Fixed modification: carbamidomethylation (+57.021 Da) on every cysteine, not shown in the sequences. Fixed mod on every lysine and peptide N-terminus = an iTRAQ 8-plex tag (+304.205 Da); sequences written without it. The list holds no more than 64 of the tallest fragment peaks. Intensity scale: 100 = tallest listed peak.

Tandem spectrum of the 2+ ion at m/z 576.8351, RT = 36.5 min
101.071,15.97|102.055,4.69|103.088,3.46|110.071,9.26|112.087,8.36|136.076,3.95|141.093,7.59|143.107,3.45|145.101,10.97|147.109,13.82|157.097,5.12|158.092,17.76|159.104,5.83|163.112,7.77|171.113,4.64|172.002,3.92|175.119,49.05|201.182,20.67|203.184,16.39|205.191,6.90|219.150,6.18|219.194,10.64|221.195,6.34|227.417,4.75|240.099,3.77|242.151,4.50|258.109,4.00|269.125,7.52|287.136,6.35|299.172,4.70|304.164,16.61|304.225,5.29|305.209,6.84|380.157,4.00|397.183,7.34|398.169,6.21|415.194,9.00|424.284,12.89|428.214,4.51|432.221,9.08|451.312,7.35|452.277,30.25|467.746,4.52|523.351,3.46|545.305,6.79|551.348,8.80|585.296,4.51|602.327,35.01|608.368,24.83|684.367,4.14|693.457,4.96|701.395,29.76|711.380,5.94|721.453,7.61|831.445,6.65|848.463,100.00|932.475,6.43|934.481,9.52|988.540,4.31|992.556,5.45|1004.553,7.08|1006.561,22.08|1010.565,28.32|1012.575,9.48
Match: FVGLQER (confidence 99%)
Mods: only the fixed ones
Chemical formula: C45[13C]7H85N14[15N]O14
Calculated mass: 1151.6606 Da
Precursor mass error: -4.3 ppm
Share of listed intensity explained: 43%
Precursor neutral mass: 1151.656 Da
Order taken from the database: none
Matched peaks: 175.119 -> y(1) +R; 304.164 -> y(2) +E; 432.221 -> y(3) +Q; 545.305 -> y(4) +L; 602.327 -> y(5) +G; 701.395 -> y(6) +V; 452.277 -> b(1) +F; 551.348 -> b(2) +V; 608.368 -> b(3) +G; 721.453 -> b(4) +L; 158.092 -> y(1)-NH3; 287.136 -> y(2)-NH3; 415.194 -> y(3)-NH3; 585.296 -> y(5)-NH3; 684.367 -> y(6)-NH3; 424.284 -> a(1); 523.351 -> a(2); 693.457 -> a(4); 299.172 -> GLQ internal; 428.214 -> GLQE internal; 101.071 -> immonium Q; 102.055 -> immonium E; 112.087 -> immonium R-NH3

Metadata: Derived from Capra hircus. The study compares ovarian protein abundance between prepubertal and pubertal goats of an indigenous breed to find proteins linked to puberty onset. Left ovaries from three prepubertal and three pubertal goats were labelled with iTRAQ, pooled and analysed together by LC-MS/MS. Experimental condition: strain: Anhui white goat; material: ovary; itraq mix: prepubertal and pubertal ovaries. Enzymatic digestion was performed using trypsin. Instrument of acquisition: Q Exactive HF.